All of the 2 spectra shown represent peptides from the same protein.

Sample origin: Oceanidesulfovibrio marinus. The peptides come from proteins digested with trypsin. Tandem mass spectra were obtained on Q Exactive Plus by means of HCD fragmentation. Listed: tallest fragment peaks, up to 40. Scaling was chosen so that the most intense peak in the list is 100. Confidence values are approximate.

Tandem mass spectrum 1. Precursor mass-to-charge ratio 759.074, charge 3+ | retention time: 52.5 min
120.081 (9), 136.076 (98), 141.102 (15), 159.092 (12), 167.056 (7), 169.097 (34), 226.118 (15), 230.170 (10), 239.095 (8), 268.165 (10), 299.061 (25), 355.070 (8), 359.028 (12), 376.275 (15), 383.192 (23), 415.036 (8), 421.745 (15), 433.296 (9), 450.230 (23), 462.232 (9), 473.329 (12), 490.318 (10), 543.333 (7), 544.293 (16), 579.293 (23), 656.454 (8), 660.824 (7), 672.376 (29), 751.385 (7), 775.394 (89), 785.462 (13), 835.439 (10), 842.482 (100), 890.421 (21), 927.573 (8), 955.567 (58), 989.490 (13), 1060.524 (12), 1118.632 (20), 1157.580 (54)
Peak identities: {"450.230": "y4", "775.394": "y7 +PLD", "890.421": "y8 +D", "989.490": "y9 +V", "1060.524": "y10 +A", "1157.580": "y11 +P", "579.293": "y11^2+", "660.824": "y12^2+ +Y", "543.333": "b3 +[TMT6plex]-Q[Deamidated]IA", "672.376": "b4 +E", "785.462": "b5 +L", "842.482": "b6 +G", "955.567": "b7 +I", "1118.632": "b8 +Y", "927.573": "a7", "141.102": "internal PA-28", "169.097": "internal PA", "268.165": "internal PAV", "383.192": "internal PAVD", "136.076": "immonium Y", "230.170": "whole tag"}
Peptide call: [TMT6plex]-Q[Deamidated]IAELGIYPAVDPLDSTSR (98%)

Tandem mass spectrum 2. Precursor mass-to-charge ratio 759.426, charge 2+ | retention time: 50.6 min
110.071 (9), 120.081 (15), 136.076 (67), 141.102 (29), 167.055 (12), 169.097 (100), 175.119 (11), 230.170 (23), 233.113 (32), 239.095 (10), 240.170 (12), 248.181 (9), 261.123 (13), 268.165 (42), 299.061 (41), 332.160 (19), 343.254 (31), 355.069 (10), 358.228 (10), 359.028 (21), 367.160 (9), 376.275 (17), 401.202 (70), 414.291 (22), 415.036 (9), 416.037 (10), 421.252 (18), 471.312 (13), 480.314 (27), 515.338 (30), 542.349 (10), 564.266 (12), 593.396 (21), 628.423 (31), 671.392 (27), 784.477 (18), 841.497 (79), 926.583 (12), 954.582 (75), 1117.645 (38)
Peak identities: {"233.113": "y2 +VD", "401.202": "y4 +PA", "564.266": "y5 +Y", "358.228": "b1 +[TMT6plex]-Q", "471.312": "b2 +I", "542.349": "b3 +A", "671.392": "b4 +E", "784.477": "b5 +L", "841.497": "b6 +G", "954.582": "b7 +I", "1117.645": "b8 +Y", "926.583": "a7", "141.102": "internal PA-28", "169.097": "internal PA", "261.123": "internal YP", "268.165": "internal PAV", "332.160": "internal YPA", "136.076": "immonium Y", "230.170": "whole tag"}
Peptide call: [TMT6plex]-QIAELGIYPAVD (99%)

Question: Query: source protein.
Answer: ATP synthase subunit beta (atpD, A0A6P1ZNR4).

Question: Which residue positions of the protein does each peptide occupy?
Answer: QIAELGIYPAVD (332-343), QIAELGIYPAVDPLDSTSR (332-350).

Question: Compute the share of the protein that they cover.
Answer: 4%, that is 19 of 471 residues.